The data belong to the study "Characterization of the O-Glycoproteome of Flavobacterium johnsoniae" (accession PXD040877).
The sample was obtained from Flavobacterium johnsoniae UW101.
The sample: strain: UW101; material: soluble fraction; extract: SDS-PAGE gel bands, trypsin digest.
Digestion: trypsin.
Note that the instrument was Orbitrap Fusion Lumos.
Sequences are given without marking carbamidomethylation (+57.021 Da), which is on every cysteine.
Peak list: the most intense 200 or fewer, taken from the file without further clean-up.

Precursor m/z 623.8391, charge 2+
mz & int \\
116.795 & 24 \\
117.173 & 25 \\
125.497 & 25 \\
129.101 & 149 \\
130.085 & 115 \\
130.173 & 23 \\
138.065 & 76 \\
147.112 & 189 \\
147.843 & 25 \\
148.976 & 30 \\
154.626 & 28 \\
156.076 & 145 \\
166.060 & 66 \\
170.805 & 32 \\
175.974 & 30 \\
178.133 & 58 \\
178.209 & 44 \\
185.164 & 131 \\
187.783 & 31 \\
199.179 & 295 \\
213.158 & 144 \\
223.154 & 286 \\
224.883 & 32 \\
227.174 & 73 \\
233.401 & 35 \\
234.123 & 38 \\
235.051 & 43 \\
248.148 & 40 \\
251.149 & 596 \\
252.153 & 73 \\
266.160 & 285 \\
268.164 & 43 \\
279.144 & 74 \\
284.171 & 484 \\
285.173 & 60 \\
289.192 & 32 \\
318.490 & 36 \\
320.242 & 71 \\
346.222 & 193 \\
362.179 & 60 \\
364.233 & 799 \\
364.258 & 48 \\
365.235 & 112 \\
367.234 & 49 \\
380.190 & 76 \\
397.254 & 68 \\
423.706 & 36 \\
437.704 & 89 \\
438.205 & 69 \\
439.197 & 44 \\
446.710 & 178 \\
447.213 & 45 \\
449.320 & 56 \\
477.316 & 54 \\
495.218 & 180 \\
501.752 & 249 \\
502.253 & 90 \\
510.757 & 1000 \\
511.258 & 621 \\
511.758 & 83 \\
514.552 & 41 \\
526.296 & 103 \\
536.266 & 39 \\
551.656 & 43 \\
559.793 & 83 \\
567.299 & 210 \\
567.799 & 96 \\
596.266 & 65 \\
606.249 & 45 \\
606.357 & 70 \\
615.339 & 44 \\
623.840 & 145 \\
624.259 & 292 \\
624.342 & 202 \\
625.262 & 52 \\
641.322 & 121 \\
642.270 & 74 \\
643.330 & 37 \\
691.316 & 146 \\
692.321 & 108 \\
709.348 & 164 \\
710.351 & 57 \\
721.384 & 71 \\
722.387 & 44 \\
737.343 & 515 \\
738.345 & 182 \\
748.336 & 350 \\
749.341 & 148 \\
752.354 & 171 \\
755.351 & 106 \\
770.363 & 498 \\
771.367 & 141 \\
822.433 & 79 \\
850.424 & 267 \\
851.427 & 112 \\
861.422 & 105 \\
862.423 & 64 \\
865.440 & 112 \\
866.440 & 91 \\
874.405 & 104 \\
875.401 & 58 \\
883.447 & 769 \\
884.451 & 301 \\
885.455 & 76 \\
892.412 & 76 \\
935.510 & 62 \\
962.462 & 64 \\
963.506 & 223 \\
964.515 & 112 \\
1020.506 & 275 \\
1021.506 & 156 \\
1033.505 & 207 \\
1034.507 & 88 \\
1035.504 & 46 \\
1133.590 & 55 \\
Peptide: LLHLEDELHK
Confidence: 99%
Mods: none | Chemical formula: C56H91N15O17 | Calculated mass: 1245.6717 Da | Intensity explained: 67% | Bonds covered: 9 of 9 | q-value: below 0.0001 | Source protein: Chaperone protein ClpB (clpB, A5FED1) | Position in protein: 557-566 | Neutral mass: 1245.664 Da
Matched peaks:
mz,ion
129.101,y1-18
130.085,y1-17
147.112,y1
199.179,a2
223.154,int(LH-28)
227.174,b2
251.149,int(LH)
252.153,int(LH) M+1
266.160,y2-18
284.171,y2
285.173,y2 M+1
346.222,b3-18
362.179,int(HLE-18)
364.233,b3
365.235,b3 M+1
380.190,int(HLE)
397.254,y3
449.320,a4
477.316,b4
495.218,int(HLED)
501.752,y8-18^2
502.253,y8-18^2 M+1
510.757,y8^2
511.258,y8^2 M+1
511.758,y8^2 M+2
526.296,y4
567.299,y9^2
567.799,y9^2 M+1
606.357,b5
623.840,precursor^2
624.342,precursor^2 M+1
641.322,y5
721.384,b6
722.387,b6 M+1
752.354,y6-18
770.363,y6
771.367,y6 M+1
822.433,a7
850.424,b7
851.427,b7 M+1
865.440,y7-18
866.440,y7-18 M+1
883.447,y7
884.451,y7 M+1
885.455,y7 M+2
935.510,a8
963.506,b8
964.515,b8 M+1
1020.506,y8
1021.506,y8 M+1
1133.590,y9
Likely co-fragmented peptide: IVATLGPACSTR (2+, m/z 623.33): b2 213.158, y6 691.316, y7 748.336, y8 861.422, y9 962.462, y10 1033.505